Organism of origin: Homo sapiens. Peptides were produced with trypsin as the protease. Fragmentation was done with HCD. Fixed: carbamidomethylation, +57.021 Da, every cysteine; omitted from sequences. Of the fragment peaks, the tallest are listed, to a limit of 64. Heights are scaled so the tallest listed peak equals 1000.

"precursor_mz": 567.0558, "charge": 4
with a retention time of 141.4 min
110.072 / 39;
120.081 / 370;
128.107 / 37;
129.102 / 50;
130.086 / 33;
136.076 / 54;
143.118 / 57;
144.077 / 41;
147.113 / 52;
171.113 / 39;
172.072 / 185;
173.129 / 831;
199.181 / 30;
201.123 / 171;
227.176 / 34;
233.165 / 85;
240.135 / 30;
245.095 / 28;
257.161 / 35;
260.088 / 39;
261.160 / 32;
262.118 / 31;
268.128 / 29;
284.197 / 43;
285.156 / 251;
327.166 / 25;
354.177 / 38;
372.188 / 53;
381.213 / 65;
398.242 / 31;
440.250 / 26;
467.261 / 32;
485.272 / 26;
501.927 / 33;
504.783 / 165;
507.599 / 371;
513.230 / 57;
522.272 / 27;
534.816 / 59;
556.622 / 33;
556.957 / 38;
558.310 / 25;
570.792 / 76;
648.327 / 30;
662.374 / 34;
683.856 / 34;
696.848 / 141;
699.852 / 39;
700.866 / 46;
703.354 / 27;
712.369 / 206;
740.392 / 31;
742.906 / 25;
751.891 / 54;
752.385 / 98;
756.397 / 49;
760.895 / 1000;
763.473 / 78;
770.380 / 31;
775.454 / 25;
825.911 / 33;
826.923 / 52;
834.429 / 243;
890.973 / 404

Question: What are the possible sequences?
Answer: SINGILFPGGSVDLRRSDYAK - firm

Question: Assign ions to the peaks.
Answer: 147.11 [y1], 381.21 [y3], 504.78 [y8 2+], 683.86 [y12 2+], 712.37 [y13 2+], 760.90 [y14 2+], 507.60 [y14 3+], 834.43 [y15 2+], 556.62 [y15 3+], 890.97 [y16 2+], 201.12 [b2], 372.19 [b4], 485.27 [b5], 129.10 [y1-H2O], 130.09 [y1-NH3], 751.89 [y14-H2O 2+], 752.39 [y14-NH3 2+], 825.91 [y15-NH3 2+], 354.18 [b4-H2O], 467.26 [b5-H2O], 173.13 [a2], 143.12 [internal GI-CO], 144.08 [internal NG-CO], 171.11 [internal GI], 172.07 [internal NG], 199.18 [internal IL-CO], 227.18 [internal IL], 233.17 [internal LF-CO], 261.16 [internal LF], 284.20 [internal GIL], 285.16 [internal ING], 398.24 [internal INGI], 513.23 [internal PGGSVD], 120.08 [imm F], 136.08 [imm Y], 556.96 [y15 3+ isotope]

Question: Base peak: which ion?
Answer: The identity of the m/z 760.895 peak is y14 2+: the last 14 residues (PGGSVDLRRSDYAK), charge 2+.